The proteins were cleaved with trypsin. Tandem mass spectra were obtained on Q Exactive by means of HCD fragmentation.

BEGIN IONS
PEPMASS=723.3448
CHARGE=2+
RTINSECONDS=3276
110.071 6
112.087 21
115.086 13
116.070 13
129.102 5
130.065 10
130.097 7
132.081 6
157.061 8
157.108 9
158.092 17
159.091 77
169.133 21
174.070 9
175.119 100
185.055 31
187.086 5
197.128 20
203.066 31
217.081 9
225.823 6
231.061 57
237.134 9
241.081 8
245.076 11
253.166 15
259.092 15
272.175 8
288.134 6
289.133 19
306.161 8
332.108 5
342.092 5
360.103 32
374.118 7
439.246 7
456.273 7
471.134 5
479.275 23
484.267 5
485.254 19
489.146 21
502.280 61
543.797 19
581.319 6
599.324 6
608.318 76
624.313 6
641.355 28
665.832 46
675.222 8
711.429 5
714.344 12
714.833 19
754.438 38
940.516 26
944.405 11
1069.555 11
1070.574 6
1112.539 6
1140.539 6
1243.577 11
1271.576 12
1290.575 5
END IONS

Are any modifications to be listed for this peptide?
None to report.

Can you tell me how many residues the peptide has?
11 amino acid residues.

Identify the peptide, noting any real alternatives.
{"DDEEWLRPVMR": "99%"}

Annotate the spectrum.
112.087 → imm(R-17)
157.108 → y1-18
158.092 → y1-17
159.091 → imm(W)
169.133 → int PV-28
175.119 → y1
197.128 → int PV
203.066 → a2
217.081 → int DE-28
231.061 → b2
241.081 → int EE-18
245.076 → int DE
259.092 → int EE
289.133 → y2-17
306.161 → y2
332.108 → a3
342.092 → b3-18
360.103 → b3
374.118 → int DEE
456.273 → int WLR
471.134 → b4-18
479.275 → y7^2
484.267 → y4-18
485.254 → y4-17
489.146 → b4
502.280 → y4
543.797 → y8^2
608.318 → y9^2
641.355 → y5-17
665.832 → y10^2
675.222 → b5
714.344 → precursor-18^2
714.833 → precursor-17^2
754.438 → y6-17
940.516 → y7-17
944.405 → b7
1069.555 → y8-17
1112.539 → a9
1140.539 → b9
1243.577 → a10
1271.576 → b10

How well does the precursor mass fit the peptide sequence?
Using the theoretical m/z of 723.3457, one obtains an error of -1.3 ppm.

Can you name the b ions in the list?
b2, b3, b4, b5, b7, b9 and b10.

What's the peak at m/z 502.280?
At m/z 502.280: y4, corresponding to the last 4 residues (PVMR), charge 1+.